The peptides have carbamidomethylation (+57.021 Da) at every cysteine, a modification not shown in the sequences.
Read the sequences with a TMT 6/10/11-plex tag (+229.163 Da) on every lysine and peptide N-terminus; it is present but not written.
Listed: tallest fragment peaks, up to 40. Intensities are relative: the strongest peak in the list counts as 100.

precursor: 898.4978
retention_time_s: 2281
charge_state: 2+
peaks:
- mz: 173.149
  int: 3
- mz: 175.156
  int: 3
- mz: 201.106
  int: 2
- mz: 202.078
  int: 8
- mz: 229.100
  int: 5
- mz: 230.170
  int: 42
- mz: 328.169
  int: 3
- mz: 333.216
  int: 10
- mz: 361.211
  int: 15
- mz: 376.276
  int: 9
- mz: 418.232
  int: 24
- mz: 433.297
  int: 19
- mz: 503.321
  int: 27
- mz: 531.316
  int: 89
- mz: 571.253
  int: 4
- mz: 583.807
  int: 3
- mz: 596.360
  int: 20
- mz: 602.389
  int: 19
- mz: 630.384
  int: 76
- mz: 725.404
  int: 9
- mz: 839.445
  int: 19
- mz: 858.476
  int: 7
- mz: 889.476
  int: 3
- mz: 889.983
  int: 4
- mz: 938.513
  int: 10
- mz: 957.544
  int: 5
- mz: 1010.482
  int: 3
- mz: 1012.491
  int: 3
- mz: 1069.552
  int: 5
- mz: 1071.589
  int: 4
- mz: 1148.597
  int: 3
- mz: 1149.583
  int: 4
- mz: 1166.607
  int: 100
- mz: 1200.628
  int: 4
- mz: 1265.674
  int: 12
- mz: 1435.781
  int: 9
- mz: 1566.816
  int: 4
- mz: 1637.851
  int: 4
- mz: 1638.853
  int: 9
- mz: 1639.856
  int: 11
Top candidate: MGLVPMVNEYGK (confidence 0.99)
Mods: only the fixed ones | Calculated mass: 1794.9778 Da | Precursor error: +1.8 ppm | Explained intensity: 92% | Order not shown by the fragments: none
Annotated peaks: 376.276: y1, 433.297: y2, 596.360: y3, 725.404: y4, 839.445: y5, 938.513: y6, 1069.552: y7, 1166.607: y8, 583.807: y8^2, 1265.674: y9, 1435.781: y11, 361.211: b1, 418.232: b2, 531.316: b3, 630.384: b4, 858.476: b6, 957.544: b7, 1071.589: b8, 1200.628: b9, 1148.597: y8-H2O, 1149.583: y8-NH3, 333.216: a1, 503.321: a3, 602.389: a4, 889.983: precursor-NH3^2, 201.106: int. PM-CO, 229.100: int. PM, 328.169: int. VPM, 571.253: int. PMVNE, 230.170: whole tag

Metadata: The sample analysed here came from Chryseobacterium sp. P567. Experimental condition: strain: WX1; material: cells; time: 24 h; medium: doxycycline degradation medium. Proteolysis: trypsin. Instrument = Orbitrap Exploris 480; fragmentation = HCD.